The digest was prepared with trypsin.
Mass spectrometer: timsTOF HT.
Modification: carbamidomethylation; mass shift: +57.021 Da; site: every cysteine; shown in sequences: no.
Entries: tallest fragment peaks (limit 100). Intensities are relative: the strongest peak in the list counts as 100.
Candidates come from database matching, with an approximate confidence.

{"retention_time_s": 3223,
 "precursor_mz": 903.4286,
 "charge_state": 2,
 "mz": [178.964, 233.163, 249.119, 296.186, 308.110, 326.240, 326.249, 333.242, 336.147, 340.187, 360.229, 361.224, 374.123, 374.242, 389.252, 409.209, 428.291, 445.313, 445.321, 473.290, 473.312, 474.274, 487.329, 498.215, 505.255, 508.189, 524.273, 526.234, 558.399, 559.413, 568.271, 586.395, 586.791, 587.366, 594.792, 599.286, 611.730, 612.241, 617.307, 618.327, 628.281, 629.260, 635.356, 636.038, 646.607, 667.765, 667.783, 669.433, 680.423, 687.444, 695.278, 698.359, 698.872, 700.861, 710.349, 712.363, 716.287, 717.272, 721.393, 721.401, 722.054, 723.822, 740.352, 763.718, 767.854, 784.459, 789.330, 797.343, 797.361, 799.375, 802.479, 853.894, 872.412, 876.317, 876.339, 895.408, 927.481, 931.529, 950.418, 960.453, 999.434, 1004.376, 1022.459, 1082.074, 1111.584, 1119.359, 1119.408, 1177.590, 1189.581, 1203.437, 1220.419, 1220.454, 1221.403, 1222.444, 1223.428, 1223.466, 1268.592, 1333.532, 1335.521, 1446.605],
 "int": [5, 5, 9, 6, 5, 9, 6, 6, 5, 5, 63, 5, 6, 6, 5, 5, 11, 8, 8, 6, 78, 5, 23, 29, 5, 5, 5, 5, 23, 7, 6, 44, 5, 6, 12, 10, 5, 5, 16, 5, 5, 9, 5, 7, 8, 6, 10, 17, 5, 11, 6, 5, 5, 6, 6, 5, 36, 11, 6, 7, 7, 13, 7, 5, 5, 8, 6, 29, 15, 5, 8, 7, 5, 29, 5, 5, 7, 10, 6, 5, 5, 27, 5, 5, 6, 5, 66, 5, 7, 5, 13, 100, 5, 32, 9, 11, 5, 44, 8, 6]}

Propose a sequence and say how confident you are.
VLFLITDQCSMYCR 99%

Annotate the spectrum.
360.23 b3
374.24 internal LFL
445.32 a4
473.31 b4
487.33 internal LFLI
498.22 y3
558.40 a5
586.40 b5
629.26 y4
669.43 b6-H2O
687.44 b6
716.29 y5
723.82 y11^2+
784.46 b7-H2O
797.34 y12^2+
802.48 b7
853.89 y13^2+
876.32 y6
1004.38 y7
1119.41 y8
1177.59 b10
1203.44 y9-NH3
1220.45 y9
1333.53 y10
1446.61 y11

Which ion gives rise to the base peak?
The peak at m/z 1220.454 is the ion y9, which here means the last 9 residues (TDQCSMYCR), charge 1+.